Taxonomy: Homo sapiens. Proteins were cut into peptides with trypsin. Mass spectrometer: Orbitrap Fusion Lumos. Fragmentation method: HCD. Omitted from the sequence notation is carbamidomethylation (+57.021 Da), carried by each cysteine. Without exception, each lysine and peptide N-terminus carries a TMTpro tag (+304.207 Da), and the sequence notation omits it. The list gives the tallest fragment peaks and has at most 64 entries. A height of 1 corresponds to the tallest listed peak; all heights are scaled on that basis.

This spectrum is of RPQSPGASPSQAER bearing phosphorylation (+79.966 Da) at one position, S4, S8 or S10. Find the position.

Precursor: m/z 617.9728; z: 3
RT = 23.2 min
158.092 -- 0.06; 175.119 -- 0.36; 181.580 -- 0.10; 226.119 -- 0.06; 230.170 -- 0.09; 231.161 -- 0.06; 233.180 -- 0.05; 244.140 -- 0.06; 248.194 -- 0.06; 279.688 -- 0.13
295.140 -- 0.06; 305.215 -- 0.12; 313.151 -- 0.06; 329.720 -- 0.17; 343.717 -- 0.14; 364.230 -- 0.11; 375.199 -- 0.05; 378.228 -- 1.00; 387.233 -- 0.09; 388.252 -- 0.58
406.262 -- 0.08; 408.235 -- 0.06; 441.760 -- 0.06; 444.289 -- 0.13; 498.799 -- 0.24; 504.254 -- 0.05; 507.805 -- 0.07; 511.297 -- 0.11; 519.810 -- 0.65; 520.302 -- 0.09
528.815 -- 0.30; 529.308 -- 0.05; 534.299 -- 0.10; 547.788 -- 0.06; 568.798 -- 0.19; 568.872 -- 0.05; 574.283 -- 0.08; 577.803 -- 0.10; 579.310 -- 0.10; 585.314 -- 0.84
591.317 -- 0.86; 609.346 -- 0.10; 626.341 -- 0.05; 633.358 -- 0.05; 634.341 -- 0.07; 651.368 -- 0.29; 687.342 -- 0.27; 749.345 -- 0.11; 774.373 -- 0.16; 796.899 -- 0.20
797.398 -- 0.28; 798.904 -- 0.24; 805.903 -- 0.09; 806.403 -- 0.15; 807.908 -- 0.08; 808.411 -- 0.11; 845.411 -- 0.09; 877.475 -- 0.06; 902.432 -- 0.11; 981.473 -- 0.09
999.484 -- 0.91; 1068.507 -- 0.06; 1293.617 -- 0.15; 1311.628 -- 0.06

The ion evidence from y7 at 774.373, y9 at 902.432 and y10 at 999.484 matches a modified S4 and not a modification on S8. There is a fit between y6 at 687.342, y7 at 774.373 and y10 at 999.484 and S4, and none between y6 at 687.342, y7 at 774.373 and y10 at 999.484 and S10. With the modification at S4, the peptide reads RPQS(ph)PGASPSQAER.

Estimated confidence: almost certain, 99%
Peak assignments: y1-NH3 at 158.092, y1 at 175.119, internal PQ at 226.119, b1++ at 231.161, b2++ at 279.688, internal PSQ-H2O at 295.140, intact tag at 305.215, internal PSQ at 313.151, b3++ at 343.717, y3 at 375.199, b4-H3PO4++ at 378.228, b6++ at 504.254, b8-H3PO4++ at 534.299, b8-H2O++ at 574.283, precursor-H3PO4+++ at 585.314, b10-H3PO4++ at 626.341, y6 at 687.342, y7 at 774.373, y8 at 845.411, y9 at 902.432, y10-H2O at 981.473, y10 at 999.484, y11-H3PO4 at 1068.507, y13-H3PO4 at 1293.617